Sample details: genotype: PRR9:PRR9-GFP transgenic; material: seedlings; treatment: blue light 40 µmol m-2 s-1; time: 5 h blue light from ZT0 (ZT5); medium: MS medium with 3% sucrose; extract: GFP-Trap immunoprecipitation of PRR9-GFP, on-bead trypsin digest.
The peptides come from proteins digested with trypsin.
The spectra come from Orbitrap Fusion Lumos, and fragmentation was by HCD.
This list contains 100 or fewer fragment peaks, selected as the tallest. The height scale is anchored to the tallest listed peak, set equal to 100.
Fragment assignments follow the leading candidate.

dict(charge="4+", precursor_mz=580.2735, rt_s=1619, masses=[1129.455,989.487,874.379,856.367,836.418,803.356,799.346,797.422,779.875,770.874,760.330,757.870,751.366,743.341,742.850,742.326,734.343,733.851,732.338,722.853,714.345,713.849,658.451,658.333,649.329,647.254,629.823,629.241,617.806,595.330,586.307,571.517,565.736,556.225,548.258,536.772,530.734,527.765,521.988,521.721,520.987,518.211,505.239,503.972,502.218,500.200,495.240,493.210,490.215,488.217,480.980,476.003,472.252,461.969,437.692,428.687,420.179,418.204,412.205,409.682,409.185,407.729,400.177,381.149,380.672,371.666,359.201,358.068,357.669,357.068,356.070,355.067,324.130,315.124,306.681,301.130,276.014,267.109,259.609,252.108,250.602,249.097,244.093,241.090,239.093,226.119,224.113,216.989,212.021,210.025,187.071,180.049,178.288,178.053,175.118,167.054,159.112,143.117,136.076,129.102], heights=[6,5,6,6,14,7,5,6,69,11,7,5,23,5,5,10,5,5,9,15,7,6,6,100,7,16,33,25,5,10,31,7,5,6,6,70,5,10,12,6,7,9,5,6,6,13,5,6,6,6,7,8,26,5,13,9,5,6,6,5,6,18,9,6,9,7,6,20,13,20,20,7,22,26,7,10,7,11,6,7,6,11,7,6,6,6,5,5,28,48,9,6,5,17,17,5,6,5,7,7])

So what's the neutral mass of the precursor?
Take the m/z, subtract 1.00728, multiply what remains by 4, and you get 2317.065 Da.

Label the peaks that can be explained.
175.118 [y1], 359.201 [y3], 306.681 [y5 2+], 407.729 [y7 2+], 472.252 [y8 2+], 536.772 [y9 2+], 586.307 [y10 2+], 629.823 [y11 2+], 658.333 [y12 2+], 722.853 [y13 2+], 751.366 [y14 2+], 779.875 [y15 2+], 836.418 [y16 2+], 267.109 [b2], 381.149 [b3], 518.211 [b4], 259.609 [b4 2+], 647.254 [b5], 324.130 [b5 2+], 760.330 [b6], 380.672 [b6 2+], 409.185 [b7 2+], 874.379 [b8], 437.692 [b8 2+], 502.218 [b9 2+], 595.330 [y5-NH3], 797.422 [y7-NH3], 527.765 [y9-H2O 2+], 649.329 [y12-H2O 2+], 713.849 [y13-H2O 2+], 714.345 [y13-NH3 2+], 742.850 [y14-NH3 2+], 770.874 [y15-H2O 2+], 249.097 [b2-H2O], 500.200 [b4-H2O], 250.602 [b4-H2O 2+], 629.241 [b5-H2O], 315.124 [b5-H2O 2+], 742.326 [b6-H2O], 371.666 [b6-H2O 2+], 799.346 [b7-H2O], 400.177 [b7-H2O 2+], 856.367 [b8-H2O], 428.687 [b8-H2O 2+], 493.210 [b9-H2O 2+], 521.721 [b10-H2O 2+], 1129.455 [b11-H2O], 490.215 [a4], 732.338 [a6], 187.071 [internal GE], 224.113 [internal HN-CO], 244.093 [internal GGE], 252.108 [internal HN]

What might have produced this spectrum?
EHNHELGGEGSVEETTPRPSR 99%

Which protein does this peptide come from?
Protein FAR1-RELATED SEQUENCE 12 (FRS12, Q3E7I5), residues 126 to 146 (shared; other genes: 2).